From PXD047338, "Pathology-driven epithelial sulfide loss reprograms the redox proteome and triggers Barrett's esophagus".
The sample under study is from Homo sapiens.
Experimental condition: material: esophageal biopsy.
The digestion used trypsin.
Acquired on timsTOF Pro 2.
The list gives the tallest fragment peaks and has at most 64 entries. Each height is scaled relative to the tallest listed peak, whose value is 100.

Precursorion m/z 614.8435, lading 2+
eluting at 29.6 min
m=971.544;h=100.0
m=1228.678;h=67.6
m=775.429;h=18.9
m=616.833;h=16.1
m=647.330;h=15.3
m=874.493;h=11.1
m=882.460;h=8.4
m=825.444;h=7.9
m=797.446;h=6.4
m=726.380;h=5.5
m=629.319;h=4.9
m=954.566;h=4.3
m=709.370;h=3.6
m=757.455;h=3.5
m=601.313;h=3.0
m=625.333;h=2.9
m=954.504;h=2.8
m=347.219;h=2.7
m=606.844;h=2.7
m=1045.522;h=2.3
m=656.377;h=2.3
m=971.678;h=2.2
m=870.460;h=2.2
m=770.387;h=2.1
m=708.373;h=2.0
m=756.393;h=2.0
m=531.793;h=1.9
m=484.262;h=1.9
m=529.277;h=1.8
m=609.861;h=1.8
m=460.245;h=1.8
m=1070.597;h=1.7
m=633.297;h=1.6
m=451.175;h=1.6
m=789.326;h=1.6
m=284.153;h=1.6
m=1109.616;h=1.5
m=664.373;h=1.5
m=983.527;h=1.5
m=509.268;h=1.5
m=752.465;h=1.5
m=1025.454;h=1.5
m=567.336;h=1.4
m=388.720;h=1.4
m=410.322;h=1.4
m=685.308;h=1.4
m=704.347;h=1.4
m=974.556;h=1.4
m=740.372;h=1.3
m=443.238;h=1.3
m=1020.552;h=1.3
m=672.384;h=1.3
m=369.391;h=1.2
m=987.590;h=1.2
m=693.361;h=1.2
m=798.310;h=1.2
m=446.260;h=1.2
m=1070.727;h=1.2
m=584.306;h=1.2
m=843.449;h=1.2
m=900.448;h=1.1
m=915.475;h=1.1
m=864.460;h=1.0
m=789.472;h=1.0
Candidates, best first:
  TGVPVKGQDTVK - confident, 99%
Error: -8.0 ppm
Intensity explained: 64%
Cleavages seen: 5 of 11
Protein: Elafin (PI3, P19957)
Position in protein: 25-36
Taxon: Homo sapiens
Precursor neutral mass: 1227.672 Da
Order not shown by the fragments: T1-V3, G7-D9, T10-K12
Labelled peaks: y6-H2O 629.32, y6 647.33, y7 775.43, y8 874.49, b9 882.46, y9 971.54, y11-H2O 1109.62, p 1228.68